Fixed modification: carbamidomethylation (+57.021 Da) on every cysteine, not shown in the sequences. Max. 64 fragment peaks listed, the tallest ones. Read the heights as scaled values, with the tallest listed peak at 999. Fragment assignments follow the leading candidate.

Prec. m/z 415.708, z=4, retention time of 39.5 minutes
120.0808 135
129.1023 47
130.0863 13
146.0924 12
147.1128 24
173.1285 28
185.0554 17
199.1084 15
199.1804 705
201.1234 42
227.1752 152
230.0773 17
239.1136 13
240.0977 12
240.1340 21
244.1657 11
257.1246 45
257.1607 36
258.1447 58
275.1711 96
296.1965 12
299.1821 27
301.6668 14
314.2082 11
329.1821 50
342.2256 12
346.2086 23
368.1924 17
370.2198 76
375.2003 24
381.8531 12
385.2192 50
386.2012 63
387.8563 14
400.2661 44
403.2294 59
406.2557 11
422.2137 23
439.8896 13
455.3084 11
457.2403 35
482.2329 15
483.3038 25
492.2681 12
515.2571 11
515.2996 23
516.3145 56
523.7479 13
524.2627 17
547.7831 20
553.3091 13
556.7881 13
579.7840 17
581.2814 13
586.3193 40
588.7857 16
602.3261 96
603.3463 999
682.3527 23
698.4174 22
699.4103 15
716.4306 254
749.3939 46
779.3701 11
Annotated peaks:
120.0808: immonium F
129.1023: y1-H2O+
130.0863: y1-NH3+
147.1128: y1+
230.0773: b2+
244.1657: y2+
301.6668: y5++
375.2003: y6++
387.8563: y10+++
400.2661: y3+
439.8896: y11+++
482.2329: b4-NH3+
515.2996: y4+
523.7479: y9-H2O++
581.2814: y10++
602.3261: y5+
749.3939: y6+
Call: DNLRPEGEFSDRPK
Chance of being right: 90%
Modified residues: none
Monoisotopic mass: 1658.8012 Da
Cleavages seen: 9 of 13
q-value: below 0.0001
From protein: Titin isoform X1 (LOC113495447, A0A7E5VNR1)
Protein positions: 3542-3555
Order not shown by the fragments: D1-N2, P5-E8

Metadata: The sample was sourced from Trichoplusia ni. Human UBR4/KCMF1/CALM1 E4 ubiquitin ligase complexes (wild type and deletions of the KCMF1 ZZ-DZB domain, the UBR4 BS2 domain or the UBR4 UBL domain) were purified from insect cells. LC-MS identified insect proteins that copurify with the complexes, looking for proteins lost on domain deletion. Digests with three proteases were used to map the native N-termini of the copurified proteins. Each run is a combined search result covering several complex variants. The sample: strain: High Five cells; material: purified recombinant human UBR4/KCMF1/CALM1 complex with copurified insect proteins; extract: HisTrap affinity and size-exclusion purification. Digestion protease: trypsin. Spectra were acquired by HCD fragmentation; the instrument was Orbitrap Exploris 480.